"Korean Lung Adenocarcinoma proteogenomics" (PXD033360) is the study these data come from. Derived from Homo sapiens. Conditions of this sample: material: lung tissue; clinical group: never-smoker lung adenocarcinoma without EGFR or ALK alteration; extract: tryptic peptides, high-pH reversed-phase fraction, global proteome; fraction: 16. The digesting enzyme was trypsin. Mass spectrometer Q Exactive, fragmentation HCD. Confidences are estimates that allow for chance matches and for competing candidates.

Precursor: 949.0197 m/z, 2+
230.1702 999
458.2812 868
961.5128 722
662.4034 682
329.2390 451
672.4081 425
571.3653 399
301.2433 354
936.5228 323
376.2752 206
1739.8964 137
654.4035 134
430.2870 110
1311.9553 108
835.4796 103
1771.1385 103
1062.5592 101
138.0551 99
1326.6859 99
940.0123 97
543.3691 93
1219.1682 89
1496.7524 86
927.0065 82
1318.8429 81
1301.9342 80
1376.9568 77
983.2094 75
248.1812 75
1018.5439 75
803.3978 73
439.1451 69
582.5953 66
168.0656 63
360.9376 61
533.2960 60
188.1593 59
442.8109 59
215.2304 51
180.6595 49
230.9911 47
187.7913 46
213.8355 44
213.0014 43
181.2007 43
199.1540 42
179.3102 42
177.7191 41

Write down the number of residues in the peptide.
Residue count: 13.

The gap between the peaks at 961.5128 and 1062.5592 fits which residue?
The gap comes to 101.0464. The residue that fits is threonine (T), residue mass 101.0477.

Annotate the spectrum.
y1 376.2752, y4 662.4034, y7 961.5128, y8 1062.5592, y10 1326.6859, b1 329.2390, b2 458.2812, b3 571.3653, b4 672.4081, b5 835.4796, b6 936.5228, b4-H2O 654.4035, a1 301.2433, a2 430.2870, a3 543.3691, precursor-H2O++ 940.0123, intact tag 230.1702

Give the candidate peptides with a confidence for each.
[+229.1629]-VEITYTPSDGTQK[+229.1629]
Probability: 0.99

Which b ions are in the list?
b1, b2, b3, b4, b5 and b6.

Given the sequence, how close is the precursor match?
Expected m/z 949.0196; deviation +0.1 ppm.